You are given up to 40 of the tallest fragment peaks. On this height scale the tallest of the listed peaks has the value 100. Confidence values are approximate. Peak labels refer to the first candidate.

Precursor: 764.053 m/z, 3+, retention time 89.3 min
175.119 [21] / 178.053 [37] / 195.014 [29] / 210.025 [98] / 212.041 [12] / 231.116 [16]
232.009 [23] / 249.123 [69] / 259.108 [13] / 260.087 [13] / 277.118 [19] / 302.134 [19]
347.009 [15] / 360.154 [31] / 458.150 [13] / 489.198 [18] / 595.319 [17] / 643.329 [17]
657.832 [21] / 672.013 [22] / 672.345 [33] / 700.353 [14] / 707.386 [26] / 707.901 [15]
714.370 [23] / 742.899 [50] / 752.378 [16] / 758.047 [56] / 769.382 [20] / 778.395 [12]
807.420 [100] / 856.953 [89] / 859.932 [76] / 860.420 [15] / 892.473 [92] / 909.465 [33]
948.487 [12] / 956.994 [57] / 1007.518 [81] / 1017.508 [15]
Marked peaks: y1 175.119, y11^2 643.329, y12^2 707.386, y13^2 742.899, y14^2 807.420, y15^2 856.953, y16^2 892.473, y17^2 956.994, y18^2 1007.518, y18^3 672.013, b2 277.118, y17-NH3^2 948.487, b2-H2O 259.108, b3-H2O 360.154, b4-H2O 489.198, a2 249.123, prec-H2O^3 758.047, internal-TEA 302.134, y18^3+i 672.345
Best hit: EFTEAVEAKQVAQQEAERAR, highly likely
Modifications: none | Calculated monoisotopic mass: 2289.1349 Da | Intensity explained: 61% | Measured neutral mass: 2289.137 Da

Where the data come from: The study's record names Homo sapiens and Mus musculus. enzyme=trypsin. Source instrument: Q Exactive.